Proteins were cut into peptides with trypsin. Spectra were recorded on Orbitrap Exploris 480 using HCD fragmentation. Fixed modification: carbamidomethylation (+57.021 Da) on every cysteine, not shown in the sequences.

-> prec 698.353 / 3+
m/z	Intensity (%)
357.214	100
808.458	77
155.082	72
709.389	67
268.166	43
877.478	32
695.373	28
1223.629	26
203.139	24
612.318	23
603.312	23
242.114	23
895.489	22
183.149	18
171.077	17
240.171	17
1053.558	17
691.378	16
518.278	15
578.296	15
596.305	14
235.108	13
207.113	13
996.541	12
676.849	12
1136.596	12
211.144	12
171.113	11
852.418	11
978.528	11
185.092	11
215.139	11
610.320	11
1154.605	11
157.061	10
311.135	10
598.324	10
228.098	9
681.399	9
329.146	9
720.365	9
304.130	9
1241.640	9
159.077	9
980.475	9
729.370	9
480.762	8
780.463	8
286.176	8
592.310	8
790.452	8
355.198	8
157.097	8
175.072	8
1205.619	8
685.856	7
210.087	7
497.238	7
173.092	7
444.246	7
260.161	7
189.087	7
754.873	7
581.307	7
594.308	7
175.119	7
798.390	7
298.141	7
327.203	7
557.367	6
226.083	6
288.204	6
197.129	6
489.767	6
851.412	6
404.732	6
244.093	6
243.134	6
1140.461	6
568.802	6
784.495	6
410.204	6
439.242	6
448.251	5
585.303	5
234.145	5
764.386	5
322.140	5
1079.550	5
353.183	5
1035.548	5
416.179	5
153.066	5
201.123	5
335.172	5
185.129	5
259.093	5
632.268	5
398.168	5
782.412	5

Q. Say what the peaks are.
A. 155.08: int PG, 157.06: int SS-H2O, 157.10: int SP-CO, 159.08: int TG, 171.08: int ST-H2O, 171.11: int GL, 175.07: int SS, 183.15: a_2, 185.09: int SP, 185.13: y_2-H2O, 189.09: int ST, 203.14: y_2, 207.11: int SF-CO, 211.14: b_2, 235.11: int SF, 240.17: a_3, 242.11: int SPG, 260.16: y_3, 268.17: b_3, 286.18: int SVV, 304.13: int SFS-H2O, 322.14: int SFS, 329.15: int SSPG, 353.18: int PGPT, 355.20: int SPGL, 357.21: y_4, 410.20: int PGPTG, 444.25: y_5, 497.24: int PGPTGS, 592.31: b_7-H2O, 610.32: b_7, 681.40: a_8, 691.38: b_8-H2O, 709.39: b_8, 780.46: a_9, 790.45: b_9-H2O, 808.46: b_9, 852.42: y_9, 877.48: b_10-H2O, 895.49: b_10, 978.53: b_11-H2O, 996.54: b_11, 1035.55: b_12-H2O, 1053.56: b_12, 1136.60: b_13-H2O, 1154.61: b_13, 1223.63: b_14-H2O, 1241.64: b_14

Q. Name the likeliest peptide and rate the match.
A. {"LPGPTGSVVSTGTSFSSSSPGLA": "98%"}

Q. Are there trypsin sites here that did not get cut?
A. None present.